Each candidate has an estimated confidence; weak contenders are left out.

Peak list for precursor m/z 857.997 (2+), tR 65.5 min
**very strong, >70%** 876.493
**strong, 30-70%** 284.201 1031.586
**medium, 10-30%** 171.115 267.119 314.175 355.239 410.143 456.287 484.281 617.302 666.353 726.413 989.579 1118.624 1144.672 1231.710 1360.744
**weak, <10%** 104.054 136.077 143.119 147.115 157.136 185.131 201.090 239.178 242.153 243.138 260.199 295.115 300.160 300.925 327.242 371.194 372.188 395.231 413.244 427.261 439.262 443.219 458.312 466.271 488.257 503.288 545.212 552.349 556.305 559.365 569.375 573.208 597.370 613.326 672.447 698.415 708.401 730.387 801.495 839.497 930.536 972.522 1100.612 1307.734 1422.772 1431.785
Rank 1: GLLAELEIPIYNEIK 0.99
Elemental formula: C80H131N17O24 | Monoisotopic mass: 1713.9553 Da | Bond coverage: 11 of 14 | Taxon: Carnobacterium maltaromaticum | Measured neutral mass: 1713.979 Da
Annotated peaks: 147.115 y1; 260.199 y2; 503.288 y4; 666.353 y5; 876.493 y7; 989.579 y8; 1118.624 y9; 1231.710 y10; 1360.744 y11; 1431.785 y12; 171.115 b2; 284.201 b3; 355.239 b4; 484.281 b5; 597.370 b6; 726.413 b7; 839.497 b8; 1100.612 y9-H2O; 466.271 b5-H2O; 708.401 b7-H2O; 143.119 a2; 327.242 a4; 456.287 a5; 569.375 a6; 698.415 a7; 157.136 LA-CO internal; 185.131 LA internal; 201.090 AE internal; 243.138 EL internal; 314.175 LAE internal; 427.261 LLAE internal; 443.219 AELE internal; 488.257 PIYN internal; 617.302 PIYNE internal; 730.387 PIYNEI internal; 136.077 Y immonium
Probable co-eluting peptide: MYDYITEELTGILR/2 at m/z 858.94, with 295.115 b2; 410.143 b3; 458.312 y4; 559.365 y5; 573.208 b4; 672.447 y6; 801.495 y7; 930.536 y8; 1031.586 y9; 1144.672 y10; 1307.734 y11; 1422.772 y12

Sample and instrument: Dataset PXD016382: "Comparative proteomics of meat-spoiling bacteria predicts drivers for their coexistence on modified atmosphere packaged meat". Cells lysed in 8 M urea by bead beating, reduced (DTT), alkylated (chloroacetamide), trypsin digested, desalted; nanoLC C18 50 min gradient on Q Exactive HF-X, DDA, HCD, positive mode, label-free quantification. Recorded for this sample: material: bacterial cells; medium: meat simulation medium; time: exponential growth phase. Proteolysis: trypsin. For these measurements the instrument was Q Exactive HF-X and fragmentation was done by HCD.